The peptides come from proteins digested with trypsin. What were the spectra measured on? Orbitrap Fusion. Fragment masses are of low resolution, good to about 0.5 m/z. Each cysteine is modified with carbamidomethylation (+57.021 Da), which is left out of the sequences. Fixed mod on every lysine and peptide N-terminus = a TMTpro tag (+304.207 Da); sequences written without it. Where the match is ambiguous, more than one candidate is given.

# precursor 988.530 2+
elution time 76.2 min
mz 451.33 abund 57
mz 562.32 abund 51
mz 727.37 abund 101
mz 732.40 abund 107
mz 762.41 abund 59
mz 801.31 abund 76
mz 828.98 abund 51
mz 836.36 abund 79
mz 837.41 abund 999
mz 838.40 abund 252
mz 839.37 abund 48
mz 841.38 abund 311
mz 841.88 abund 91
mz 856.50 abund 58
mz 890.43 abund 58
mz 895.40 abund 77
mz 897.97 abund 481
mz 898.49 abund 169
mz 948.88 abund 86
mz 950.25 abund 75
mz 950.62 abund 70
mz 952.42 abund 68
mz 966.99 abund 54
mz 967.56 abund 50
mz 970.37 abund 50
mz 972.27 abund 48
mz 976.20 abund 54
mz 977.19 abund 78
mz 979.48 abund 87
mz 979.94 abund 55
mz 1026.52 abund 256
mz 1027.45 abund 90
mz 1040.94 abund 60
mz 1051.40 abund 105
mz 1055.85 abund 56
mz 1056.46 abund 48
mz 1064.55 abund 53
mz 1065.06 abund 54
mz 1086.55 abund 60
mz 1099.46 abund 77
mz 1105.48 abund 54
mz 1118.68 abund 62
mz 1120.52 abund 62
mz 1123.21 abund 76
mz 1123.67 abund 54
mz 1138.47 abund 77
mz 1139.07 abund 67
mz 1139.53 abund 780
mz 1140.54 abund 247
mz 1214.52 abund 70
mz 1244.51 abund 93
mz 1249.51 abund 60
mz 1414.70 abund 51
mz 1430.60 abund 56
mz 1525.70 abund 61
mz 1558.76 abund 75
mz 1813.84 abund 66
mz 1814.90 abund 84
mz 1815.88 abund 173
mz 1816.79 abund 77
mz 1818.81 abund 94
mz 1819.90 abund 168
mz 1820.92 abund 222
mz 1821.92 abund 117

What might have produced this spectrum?
IQGEYMIPCEK
Certainty: confident, 99%

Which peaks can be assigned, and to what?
[(837.41, "y4"), (1139.53, "b7"), (1026.52, "b6"), (838.40, "y4 iso1"), (1140.54, "b7 iso1"), (732.40, "b4"), (1244.51, "y7"), (1027.45, "b6 iso1"), (979.48, "parent-H2O(2+)"), (895.40, "b5"), (1558.76, "y10"), (950.62, "y5"), (1525.70, "b10"), (451.33, "y1"), (1430.60, "y9"), (1064.55, "y6-NH3"), (562.32, "y2-H2O")]

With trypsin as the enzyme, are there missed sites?
No missed sites.

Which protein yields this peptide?
Cathepsin D (IFITM10, A0A5F7ZK31), residues 321 to 331; it is shared, with other genes numbering 1.

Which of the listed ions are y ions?
y1, y4, y5, y7, y9 and y10.